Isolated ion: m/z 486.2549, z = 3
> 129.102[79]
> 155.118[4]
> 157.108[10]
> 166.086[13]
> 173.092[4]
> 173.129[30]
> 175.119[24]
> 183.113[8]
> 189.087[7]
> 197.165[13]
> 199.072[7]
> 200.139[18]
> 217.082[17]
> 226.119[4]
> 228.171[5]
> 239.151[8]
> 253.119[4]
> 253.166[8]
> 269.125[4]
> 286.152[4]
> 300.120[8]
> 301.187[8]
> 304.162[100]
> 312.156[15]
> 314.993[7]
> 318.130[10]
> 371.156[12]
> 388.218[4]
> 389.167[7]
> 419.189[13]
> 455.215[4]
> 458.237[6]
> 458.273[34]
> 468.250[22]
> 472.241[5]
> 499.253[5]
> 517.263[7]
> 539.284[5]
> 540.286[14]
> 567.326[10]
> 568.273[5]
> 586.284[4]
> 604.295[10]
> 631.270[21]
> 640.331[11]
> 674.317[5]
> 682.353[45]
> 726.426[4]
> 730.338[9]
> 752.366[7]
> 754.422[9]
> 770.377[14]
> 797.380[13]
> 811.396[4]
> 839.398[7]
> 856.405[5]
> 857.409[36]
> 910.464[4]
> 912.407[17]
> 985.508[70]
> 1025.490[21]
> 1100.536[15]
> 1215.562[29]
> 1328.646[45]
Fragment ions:
  157.108 y1-H2O
  175.119 y1
  286.152 y2-H2O
  304.162 y2
  312.156 VPD internal
  419.189 y3
  455.215 b4-NH3
  472.241 b4
  631.270 y5
  730.338 y6
  985.508 y8
  1100.536 y9
  1215.562 y10
  1328.646 y11
Interpretation: KIDDVRVPDDER
Estimated probability: 0.90
Mods: none
Calculated mass: 1455.7318 Da
Explained intensity: 37%
Cleavages seen: 9 of 11
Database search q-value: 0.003
Species: Caenorhabditis elegans
Peptide ends: one end was not made by the enzyme

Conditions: The biological source of the sample is Caenorhabditis elegans. Sample conditions: strain: syp-4::ha(ie29); gfp::cosa-1(meIs8); genotype: HA-tagged SYP-4, GFP-tagged COSA-1; material: meiotic nuclei from germline; time: young adult (48 hours after L1); medium: peptone-enriched nematode growth medium with E. coli OP50; treatment: bait: anti-HA antibody (SYP-4::HA); extract: anti-HA immunoprecipitation, in-gel digestion. Digest: chymotrypsin.